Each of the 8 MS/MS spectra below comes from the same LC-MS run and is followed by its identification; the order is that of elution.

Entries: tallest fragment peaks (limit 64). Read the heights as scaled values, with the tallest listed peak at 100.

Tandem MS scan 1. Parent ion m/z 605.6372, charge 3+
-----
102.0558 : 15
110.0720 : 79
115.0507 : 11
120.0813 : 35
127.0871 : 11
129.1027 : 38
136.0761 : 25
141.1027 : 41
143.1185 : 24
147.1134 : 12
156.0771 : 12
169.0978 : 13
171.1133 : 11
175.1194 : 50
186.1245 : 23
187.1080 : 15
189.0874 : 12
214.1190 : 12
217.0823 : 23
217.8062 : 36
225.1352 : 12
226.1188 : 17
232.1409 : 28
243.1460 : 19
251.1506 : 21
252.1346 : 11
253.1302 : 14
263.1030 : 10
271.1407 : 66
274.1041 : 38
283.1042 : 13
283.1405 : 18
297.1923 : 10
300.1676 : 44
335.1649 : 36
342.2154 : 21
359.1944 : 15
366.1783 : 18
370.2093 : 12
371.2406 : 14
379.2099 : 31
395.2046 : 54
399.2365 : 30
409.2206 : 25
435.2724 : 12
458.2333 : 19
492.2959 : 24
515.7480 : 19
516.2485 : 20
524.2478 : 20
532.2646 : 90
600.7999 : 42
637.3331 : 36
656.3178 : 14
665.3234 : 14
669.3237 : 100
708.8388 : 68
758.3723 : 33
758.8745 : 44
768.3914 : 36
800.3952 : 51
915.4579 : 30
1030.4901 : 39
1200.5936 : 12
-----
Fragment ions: 175.1194 y1, 232.1409 y2, 395.2046 y3, 532.2646 y4, 669.3237 y5, 335.1649 y5++, 768.3914 y6, 915.4579 y7, 458.2333 y7++, 1030.4901 y8, 515.7480 y8++, 1200.5936 y10, 600.7999 y10++, 665.3234 y11++, 708.8388 y12++, 758.3723 y13++, 300.1676 b2, 399.2365 b3, 656.3178 y11-H2O++, 283.1405 b2-NH3, 371.2406 a3, 143.1185 GI-CO internal, 169.0978 VS-H2O internal, 171.1133 GI internal, 187.1080 VS internal, 189.0874 SE-CO internal, 217.0823 SE internal, 263.1030 DF internal, 274.1041 SEG internal, 342.2154 K(gg)V internal, 102.0558 imm E, 110.0720 imm H, 120.0813 imm F, 136.0761 imm Y, 516.2485 y8++ isotope, 758.8745 y13++ isotope
Rank 1: GK(gg)VSEGIDFVHHYGR
Reliability: 99%
Other possibilities: none
Monoisotopic mass: 1813.8860 Da | Mass error: +2.1 ppm | Species: Homo sapiens | Neutral mass: 1813.890 Da

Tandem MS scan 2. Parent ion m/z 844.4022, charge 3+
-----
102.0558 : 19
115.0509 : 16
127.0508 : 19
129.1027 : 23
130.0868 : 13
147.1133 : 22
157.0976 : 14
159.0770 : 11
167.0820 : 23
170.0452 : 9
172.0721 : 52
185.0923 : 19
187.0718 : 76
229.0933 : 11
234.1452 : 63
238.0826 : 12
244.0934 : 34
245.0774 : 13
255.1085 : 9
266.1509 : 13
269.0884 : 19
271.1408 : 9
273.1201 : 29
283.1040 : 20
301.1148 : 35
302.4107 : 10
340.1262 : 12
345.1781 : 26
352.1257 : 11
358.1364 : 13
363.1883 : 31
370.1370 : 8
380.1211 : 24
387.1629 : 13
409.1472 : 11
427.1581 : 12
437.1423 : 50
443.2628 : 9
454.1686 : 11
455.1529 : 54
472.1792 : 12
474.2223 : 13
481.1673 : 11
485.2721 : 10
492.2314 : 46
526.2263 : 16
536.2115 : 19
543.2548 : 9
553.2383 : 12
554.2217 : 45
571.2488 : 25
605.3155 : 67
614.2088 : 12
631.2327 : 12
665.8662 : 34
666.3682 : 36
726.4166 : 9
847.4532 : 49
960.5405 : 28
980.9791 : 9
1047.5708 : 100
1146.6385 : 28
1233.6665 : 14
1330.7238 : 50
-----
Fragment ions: 147.1133 y1, 234.1452 y2, 363.1883 y3, 492.2314 y4, 605.3155 y5, 847.4532 y6, 960.5405 y7, 1047.5708 y8, 1146.6385 y9, 1233.6665 y10, 1330.7238 y11, 665.8662 y11++, 980.9791 y17++, 115.0509 b2, 172.0721 b3, 301.1148 b4, 358.1364 b5, 472.1792 b6, 571.2488 b7, 129.1027 y1-H2O, 130.0868 y1-NH3, 345.1781 y3-H2O, 474.2223 y4-H2O, 283.1040 b4-H2O, 340.1262 b5-H2O, 454.1686 b6-H2O, 455.1529 b6-NH3, 553.2383 b7-H2O, 554.2217 b7-NH3, 273.1201 a4, 543.2548 a7, 157.0976 PS-CO internal, 159.0770 TG internal, 167.0820 PS-H2O internal, 185.0923 PS internal, 187.0718 GE internal, 229.0933 NN internal, 244.0934 GGE internal, 245.0774 DE internal, 271.1408 GNV internal, 387.1629 TGNN internal, 443.2628 SLK(gg) internal, 485.2721 K(gg)LE internal, 726.4166 PSVSLK(gg) internal, 102.0558 imm E, 666.3682 y11++ isotope
Rank 1: GGGEGNVDETGNNPSVSLK(gg)LEESK
Reliability: 99%
Other possibilities: none
Monoisotopic mass: 2530.1783 Da | Mass error: +2.5 ppm | Species: Homo sapiens | Neutral mass: 2530.185 Da

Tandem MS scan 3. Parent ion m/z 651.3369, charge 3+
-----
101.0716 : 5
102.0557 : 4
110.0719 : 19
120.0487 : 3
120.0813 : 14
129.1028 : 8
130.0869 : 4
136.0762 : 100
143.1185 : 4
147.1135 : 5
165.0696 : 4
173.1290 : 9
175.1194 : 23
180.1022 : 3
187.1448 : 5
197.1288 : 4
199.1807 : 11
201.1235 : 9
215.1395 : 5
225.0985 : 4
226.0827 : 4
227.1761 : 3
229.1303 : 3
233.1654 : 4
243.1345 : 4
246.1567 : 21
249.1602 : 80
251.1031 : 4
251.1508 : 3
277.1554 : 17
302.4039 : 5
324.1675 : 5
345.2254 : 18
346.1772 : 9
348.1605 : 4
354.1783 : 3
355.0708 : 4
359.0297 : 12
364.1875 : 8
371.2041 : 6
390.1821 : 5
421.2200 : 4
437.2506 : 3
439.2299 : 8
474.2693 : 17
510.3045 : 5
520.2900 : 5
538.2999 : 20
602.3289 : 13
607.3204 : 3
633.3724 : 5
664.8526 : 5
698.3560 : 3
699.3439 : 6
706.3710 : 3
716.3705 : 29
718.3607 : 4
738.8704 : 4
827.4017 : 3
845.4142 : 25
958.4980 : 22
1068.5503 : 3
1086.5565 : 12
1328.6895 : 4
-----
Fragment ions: 175.1194 y1, 246.1567 y2, 345.2254 y3, 474.2693 y4, 602.3289 y5, 716.3705 y6, 845.4142 y7, 958.4980 y8, 1086.5565 y9, 1328.6895 y10, 664.8526 y10++, 277.1554 b2, 364.1875 b3, 229.1303 y2-NH3, 698.3560 y6-H2O, 699.3439 y6-NH3, 827.4017 y7-H2O, 1068.5503 y9-H2O, 346.1772 b3-H2O, 249.1602 a2, 173.1290 SL-CO internal, 201.1235 SL internal, 215.1395 LE-CO internal, 243.1345 LE internal, 251.1031 YS internal, 348.1605 SLM(ox) internal, 371.2041 K(gg)Q internal, 390.1821 M(ox)K(gg) internal, 101.0716 imm Q, 102.0557 imm E, 136.0762 imm Y
Rank 1: LYSLM(ox)K(gg)QLENQEVAR
Reliability: 99%
Other possibilities: none
Monoisotopic mass: 1950.9833 Da | Mass error: +2.8 ppm | Species: Homo sapiens | Neutral mass: 1950.989 Da

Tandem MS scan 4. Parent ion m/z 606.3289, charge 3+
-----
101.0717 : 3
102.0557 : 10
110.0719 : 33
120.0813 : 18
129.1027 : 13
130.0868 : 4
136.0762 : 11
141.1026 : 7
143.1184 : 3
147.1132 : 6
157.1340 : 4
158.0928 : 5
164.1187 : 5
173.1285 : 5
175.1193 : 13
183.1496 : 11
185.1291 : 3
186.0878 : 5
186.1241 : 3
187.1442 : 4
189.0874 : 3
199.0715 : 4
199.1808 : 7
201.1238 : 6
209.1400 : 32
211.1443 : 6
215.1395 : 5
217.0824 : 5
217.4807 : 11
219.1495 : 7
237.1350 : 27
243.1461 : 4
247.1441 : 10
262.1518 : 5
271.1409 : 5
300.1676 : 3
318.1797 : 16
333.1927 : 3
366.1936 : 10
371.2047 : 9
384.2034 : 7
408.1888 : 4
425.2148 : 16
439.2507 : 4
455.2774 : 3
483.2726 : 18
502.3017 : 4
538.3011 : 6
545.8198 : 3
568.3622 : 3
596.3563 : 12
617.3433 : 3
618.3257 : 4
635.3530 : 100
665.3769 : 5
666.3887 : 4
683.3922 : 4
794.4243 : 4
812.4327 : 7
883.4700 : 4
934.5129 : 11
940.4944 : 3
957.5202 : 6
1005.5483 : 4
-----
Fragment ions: 175.1193 y1, 262.1518 y2, 425.2148 y3, 538.3011 y4, 635.3530 y5, 318.1797 y5++, 439.2507 y6++, 934.5129 y7, 1005.5483 y8, 237.1350 b2, 384.2034 b3, 483.2726 b4, 596.3563 b5, 683.3922 b6, 812.4327 b7, 883.4700 b8, 940.4944 b9, 158.0928 y1-NH3, 408.1888 y3-NH3, 617.3433 y5-H2O, 618.3257 y5-NH3, 366.1936 b3-H2O, 665.3769 b6-H2O, 333.1927 b6-H2O++, 794.4243 b7-H2O, 209.1400 a2, 455.2774 a4, 568.3622 a5, 173.1285 LS-CO internal, 183.1496 PI-CO internal, 189.0874 SE-CO internal, 199.0715 SE-H2O internal, 201.1238 LS internal, 211.1443 PI internal, 217.0824 SE internal, 219.1495 VF-CO internal, 247.1441 VF internal, 300.1676 GK(gg) internal, 371.2047 AGK(gg) internal, 102.0557 imm E, 110.0719 imm H, 120.0813 imm F, 136.0762 imm Y
Rank 1: HVFVLSEAGK(gg)PIYSR
Reliability: 99%
Other possibilities: none
Monoisotopic mass: 1815.9632 Da | Mass error: +0.9 ppm | Species: Homo sapiens | Neutral mass: 1815.965 Da

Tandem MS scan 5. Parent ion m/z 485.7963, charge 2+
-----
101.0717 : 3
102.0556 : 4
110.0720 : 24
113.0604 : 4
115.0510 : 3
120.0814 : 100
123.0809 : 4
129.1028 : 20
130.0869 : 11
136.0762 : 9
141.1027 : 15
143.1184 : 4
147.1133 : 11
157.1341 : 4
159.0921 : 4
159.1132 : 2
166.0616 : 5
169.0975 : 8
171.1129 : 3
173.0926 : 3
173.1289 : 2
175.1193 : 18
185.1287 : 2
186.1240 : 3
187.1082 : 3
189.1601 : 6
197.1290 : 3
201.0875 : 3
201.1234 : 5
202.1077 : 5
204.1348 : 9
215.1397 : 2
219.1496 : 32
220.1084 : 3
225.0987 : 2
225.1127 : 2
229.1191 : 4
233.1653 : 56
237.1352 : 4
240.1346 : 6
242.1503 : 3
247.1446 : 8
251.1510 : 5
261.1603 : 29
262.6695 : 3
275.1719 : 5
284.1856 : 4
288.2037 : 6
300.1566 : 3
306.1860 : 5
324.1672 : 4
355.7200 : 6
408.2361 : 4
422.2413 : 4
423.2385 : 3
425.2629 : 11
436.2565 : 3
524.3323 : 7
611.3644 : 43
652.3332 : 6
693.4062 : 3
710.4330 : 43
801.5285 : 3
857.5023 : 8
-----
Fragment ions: 175.1193 y1, 288.2037 y2, 425.2629 y3, 524.3323 y4, 262.6695 y4++, 611.3644 y5, 306.1860 y5++, 710.4330 y6, 355.7200 y6++, 857.5023 y7, 261.1603 b2, 408.2361 y3-NH3, 693.4062 y6-NH3, 233.1653 a2, 159.1132 VS-CO internal, 169.0975 VS-H2O internal, 187.1082 VS internal, 219.1496 FV-CO internal, 237.1352 VH internal, 247.1446 FV internal, 251.1510 HL internal, 324.1672 SVH internal, 423.2385 VSVH internal, 110.0720 imm H, 120.0814 imm F
Rank 1: LFVSVHLR
Reliability: 99%
Other possibilities: none
Monoisotopic mass: 969.5760 Da | Mass error: +2.1 ppm | Species: Homo sapiens | Neutral mass: 969.578 Da

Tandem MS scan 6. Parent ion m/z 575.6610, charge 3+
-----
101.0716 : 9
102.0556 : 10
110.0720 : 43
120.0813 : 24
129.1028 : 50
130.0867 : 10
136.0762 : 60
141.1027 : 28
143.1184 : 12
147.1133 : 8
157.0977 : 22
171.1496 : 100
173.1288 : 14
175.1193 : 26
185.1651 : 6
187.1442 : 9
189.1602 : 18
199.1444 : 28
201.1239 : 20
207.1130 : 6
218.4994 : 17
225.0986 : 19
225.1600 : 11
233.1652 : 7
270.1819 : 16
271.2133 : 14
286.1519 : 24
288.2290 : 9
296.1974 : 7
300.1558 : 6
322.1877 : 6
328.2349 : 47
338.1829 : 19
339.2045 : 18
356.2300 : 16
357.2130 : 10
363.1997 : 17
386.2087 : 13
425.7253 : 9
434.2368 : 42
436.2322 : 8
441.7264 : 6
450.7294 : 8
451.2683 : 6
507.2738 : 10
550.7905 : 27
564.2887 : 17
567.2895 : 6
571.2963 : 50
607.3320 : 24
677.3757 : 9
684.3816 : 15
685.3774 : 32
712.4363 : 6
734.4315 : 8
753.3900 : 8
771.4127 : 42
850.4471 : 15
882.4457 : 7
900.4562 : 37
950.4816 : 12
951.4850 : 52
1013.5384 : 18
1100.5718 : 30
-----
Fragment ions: 175.1193 y1, 363.1997 y3, 434.2368 y4, 571.2963 y5, 286.1519 y5++, 684.3816 y6, 771.4127 y7, 386.2087 y7++, 900.4562 y8, 450.7294 y8++, 1013.5384 y9, 507.2738 y9++, 1100.5718 y10, 550.7905 y10++, 607.3320 y11++, 685.3774 y13++, 356.2300 b2, 712.4363 b6, 882.4457 y8-H2O, 441.7264 y8-H2O++, 339.2045 b2-NH3, 328.2349 a2, 129.1028 GV-CO internal, 157.0977 GV internal, 173.1288 LS-CO internal, 201.1239 LS internal, 270.1819 IGV internal, 322.1877 LHA internal, 338.1829 SLH internal, 357.2130 GVLS internal, 102.0556 imm E, 110.0720 imm H
Rank 1: K(gg)IGVLSLESLHASTR
Reliability: 99%
Other possibilities: none
Monoisotopic mass: 1723.9581 Da | Mass error: +1.8 ppm | Species: Homo sapiens | Neutral mass: 1723.961 Da

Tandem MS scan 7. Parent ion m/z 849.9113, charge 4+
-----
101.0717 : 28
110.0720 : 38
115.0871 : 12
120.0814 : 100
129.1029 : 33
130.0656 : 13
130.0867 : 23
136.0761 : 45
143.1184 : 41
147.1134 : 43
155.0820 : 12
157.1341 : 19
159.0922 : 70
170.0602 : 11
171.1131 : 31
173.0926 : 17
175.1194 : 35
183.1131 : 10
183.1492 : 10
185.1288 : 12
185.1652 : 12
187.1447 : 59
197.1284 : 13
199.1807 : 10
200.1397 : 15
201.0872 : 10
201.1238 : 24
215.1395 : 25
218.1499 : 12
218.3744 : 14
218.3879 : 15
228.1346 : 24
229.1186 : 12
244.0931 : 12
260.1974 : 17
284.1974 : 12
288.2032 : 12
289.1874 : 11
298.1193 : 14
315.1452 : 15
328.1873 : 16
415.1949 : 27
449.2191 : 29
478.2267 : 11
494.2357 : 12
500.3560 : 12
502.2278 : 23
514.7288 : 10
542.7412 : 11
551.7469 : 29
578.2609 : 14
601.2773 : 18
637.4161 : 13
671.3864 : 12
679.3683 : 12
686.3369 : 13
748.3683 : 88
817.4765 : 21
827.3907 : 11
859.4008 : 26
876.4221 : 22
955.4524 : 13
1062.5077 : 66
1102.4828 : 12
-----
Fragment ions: 147.1134 y1, 218.1499 y2, 289.1874 y3, 449.2191 y4, 578.2609 y5, 748.3683 y7, 876.4221 y8, 1062.5077 y9, 415.1949 b3, 502.2278 b4, 827.3907 b7, 955.4524 b9, 478.2267 b9++, 1102.4828 b10, 551.7469 b10++, 601.2773 b11++, 686.3369 b13++, 129.1029 y1-H2O, 130.0867 y1-NH3, 200.1397 y2-H2O, 201.1238 y2-NH3, 859.4008 y8-NH3, 542.7412 b10-H2O++, 143.1184 VA-CO internal, 171.1131 VA internal, 228.1346 VQ internal, 229.1186 LD internal, 244.0931 DGA internal, 315.1452 WQ internal, 101.0717 imm Q, 120.0814 imm F, 159.0922 imm W
Rank 1: DGK(gg)SPLDGAM(ox)VVAASSVQGFSTVWQGLEC(cam)AAK
Reliability: 90%
Other possibilities: none
Monoisotopic mass: 3395.6126 Da | Mass error: +1.0 ppm | Species: Homo sapiens | Neutral mass: 3395.616 Da

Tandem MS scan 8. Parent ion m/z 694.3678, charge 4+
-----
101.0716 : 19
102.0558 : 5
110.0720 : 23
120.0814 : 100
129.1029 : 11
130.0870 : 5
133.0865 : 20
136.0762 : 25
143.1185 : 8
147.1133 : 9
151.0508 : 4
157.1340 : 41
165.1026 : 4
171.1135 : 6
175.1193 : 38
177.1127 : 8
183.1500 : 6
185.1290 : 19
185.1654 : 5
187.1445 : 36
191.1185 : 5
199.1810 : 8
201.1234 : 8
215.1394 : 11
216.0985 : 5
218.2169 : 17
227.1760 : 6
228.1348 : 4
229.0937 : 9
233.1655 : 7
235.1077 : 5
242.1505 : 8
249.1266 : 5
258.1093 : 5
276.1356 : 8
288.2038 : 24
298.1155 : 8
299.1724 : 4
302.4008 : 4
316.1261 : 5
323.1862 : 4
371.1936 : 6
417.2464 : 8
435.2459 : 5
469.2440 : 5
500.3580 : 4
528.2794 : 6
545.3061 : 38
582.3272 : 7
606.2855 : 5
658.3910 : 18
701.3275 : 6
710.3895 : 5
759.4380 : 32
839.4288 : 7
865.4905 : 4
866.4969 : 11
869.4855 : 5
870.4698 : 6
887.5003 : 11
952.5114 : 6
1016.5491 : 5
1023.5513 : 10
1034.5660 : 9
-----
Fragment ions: 175.1193 y1, 288.2038 y2, 417.2464 y3, 545.3061 y4, 658.3910 y5, 759.4380 y6, 887.5003 y7, 1034.5660 y8, 185.1290 b2, 299.1724 b3, 528.2794 y4-NH3, 869.4855 y7-H2O, 870.4698 y7-NH3, 435.2459 y7-H2O++, 1016.5491 y8-H2O, 701.3275 b7-NH3, 157.1340 a2, 187.1445 TI-CO internal, 215.1394 TI internal, 228.1348 IN internal, 229.0937 NN internal, 235.1077 SF internal, 242.1505 LQ internal, 258.1093 QE internal, 276.1356 FQ internal, 298.1155 NNS-H2O internal, 316.1261 NNS internal, 371.1936 LQE internal, 469.2440 PEK(gg) internal, 582.3272 PEK(gg)L internal, 710.3895 PEK(gg)LQ internal, 839.4288 PEK(gg)LQE internal, 101.0716 imm Q, 102.0558 imm E, 120.0814 imm F
Rank 1: AINNSFAPEK(gg)LQELAFQTIQEIR
Reliability: 90%
Other possibilities: none
Monoisotopic mass: 2773.4399 Da | Mass error: +0.8 ppm | Species: Homo sapiens | Neutral mass: 2773.442 Da

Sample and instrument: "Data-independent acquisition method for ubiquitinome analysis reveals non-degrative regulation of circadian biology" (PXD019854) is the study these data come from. The sample was sourced from Homo sapiens. Sample conditions: strain: U2OS; material: cells; treatment: MG132 (proteasome inhibitor); dose: 10 µM; time: 4 h; medium: DMEM with 10% fetal bovine serum; extract: diGly (K-ε-GG) antibody enrichment; fraction: pool P2. Proteolytic enzyme: trypsin. Acquisition: HCD on Q Exactive.